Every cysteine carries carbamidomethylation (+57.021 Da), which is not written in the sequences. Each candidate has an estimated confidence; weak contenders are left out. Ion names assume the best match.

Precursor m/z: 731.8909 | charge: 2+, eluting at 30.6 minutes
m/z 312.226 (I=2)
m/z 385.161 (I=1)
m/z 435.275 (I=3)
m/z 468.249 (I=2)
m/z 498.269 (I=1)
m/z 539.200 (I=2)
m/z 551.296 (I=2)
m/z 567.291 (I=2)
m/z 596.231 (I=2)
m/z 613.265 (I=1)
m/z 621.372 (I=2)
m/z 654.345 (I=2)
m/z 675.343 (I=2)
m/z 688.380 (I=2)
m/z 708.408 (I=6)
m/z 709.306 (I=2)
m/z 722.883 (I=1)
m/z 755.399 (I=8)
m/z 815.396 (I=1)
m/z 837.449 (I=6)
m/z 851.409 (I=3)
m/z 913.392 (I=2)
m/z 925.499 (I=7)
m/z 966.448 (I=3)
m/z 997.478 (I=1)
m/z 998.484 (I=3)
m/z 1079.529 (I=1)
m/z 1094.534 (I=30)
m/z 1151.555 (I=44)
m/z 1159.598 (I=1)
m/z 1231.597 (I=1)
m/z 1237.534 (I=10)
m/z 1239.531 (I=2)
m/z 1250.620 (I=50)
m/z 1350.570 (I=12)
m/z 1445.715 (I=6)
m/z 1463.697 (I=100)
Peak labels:
- y3 +FLR, 435.275
- y5 +SV, 621.372
- y6 +S, 708.408
- y7 +E, 837.449
- y8 +C, 997.478
- y9 +P, 1094.534
- y10 +G, 1151.555
- y11 +V, 1250.620
- y12^2 +V, 675.343
- b3 +IVV, 312.226
- precursor-H2O^2, 722.883
Proposed sequence: IVVGPCESSVFLR [0.99]
PTMs: only the fixed ones | Precursor error: +1.5 ppm | Intensity explained: 45% | Cleavages seen: 9 of 12 | Order not fixed by the main ion series: S9-V10, F11-R13

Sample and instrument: Material from Phytophthora nicotianae was analysed. Sample conditions: material: zoospore flagella membrane fraction; time: zoospore stage; medium: V8 liquid medium, then 2% water agar for 7 days, zoospores released in water; extract: membrane-enriched (Mem-PER), SDS-PAGE gel band in-gel tryptic digest. Proteins were cut into peptides with trypsin. The instrument was timsTOF Pro.